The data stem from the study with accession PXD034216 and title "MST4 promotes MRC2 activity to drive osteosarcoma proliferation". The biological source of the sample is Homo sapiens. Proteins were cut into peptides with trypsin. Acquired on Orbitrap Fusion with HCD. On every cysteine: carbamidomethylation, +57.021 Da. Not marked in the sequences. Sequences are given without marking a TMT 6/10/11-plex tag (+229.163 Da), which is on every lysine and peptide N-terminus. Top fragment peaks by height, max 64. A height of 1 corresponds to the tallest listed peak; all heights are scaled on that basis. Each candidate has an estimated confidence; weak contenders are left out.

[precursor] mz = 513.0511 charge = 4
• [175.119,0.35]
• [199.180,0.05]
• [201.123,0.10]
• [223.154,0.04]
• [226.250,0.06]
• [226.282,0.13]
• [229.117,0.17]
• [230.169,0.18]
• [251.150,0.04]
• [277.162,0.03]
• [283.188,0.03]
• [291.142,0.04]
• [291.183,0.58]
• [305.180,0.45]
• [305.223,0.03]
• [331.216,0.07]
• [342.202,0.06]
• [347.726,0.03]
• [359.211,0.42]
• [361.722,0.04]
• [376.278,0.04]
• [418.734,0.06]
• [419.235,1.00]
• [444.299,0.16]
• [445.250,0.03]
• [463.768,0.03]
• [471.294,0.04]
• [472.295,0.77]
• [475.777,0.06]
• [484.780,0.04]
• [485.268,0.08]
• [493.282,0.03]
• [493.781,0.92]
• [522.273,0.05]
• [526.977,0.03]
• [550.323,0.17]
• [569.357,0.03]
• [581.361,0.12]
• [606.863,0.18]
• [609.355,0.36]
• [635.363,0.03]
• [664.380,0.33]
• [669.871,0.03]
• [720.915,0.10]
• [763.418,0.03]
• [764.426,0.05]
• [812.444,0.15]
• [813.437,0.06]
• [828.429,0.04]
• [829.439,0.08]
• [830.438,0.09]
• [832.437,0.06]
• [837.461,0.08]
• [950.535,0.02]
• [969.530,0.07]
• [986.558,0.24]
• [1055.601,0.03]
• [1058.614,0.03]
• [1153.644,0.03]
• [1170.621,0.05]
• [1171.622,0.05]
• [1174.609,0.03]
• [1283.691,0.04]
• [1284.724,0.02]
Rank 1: ELHIN[+0.9840]LIPNKQDR
How sure: confident
Lower-ranked matches: nothing close
Modified residues: deamidation on N5
Formula: C85[13C]8H155N23[15N]2O26
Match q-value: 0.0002
Precursor neutral mass: 2048.175 Da
Stretches of unproven order: N9-D12
Annotated peaks:
m/z 175.119: y1
m/z 201.123: int IN[+0.9840]-CO
m/z 223.154: int LH-CO
m/z 229.117: int IN[+0.9840]
m/z 230.169: tag ion
m/z 251.150: int LH
m/z 305.180: b3²⁺
m/z 331.216: a1
m/z 342.202: int IN[+0.9840]L
m/z 359.211: b1
m/z 361.722: b4²⁺
m/z 419.235: b5²⁺
m/z 444.299: a2
m/z 445.250: y5²⁺
m/z 472.295: b2
m/z 475.777: b6²⁺
m/z 484.780: y6-H2O²⁺
m/z 485.268: y6-NH3²⁺
m/z 493.781: y6²⁺
m/z 550.323: y7²⁺
m/z 569.357: int PNK
m/z 581.361: a3
m/z 606.863: y8²⁺
m/z 609.355: b3
m/z 664.380: y9²⁺
m/z 720.915: y10²⁺
m/z 812.444: int PNKQD
m/z 837.461: b5
m/z 950.535: b6
m/z 969.530: y6-NH3
m/z 986.558: y6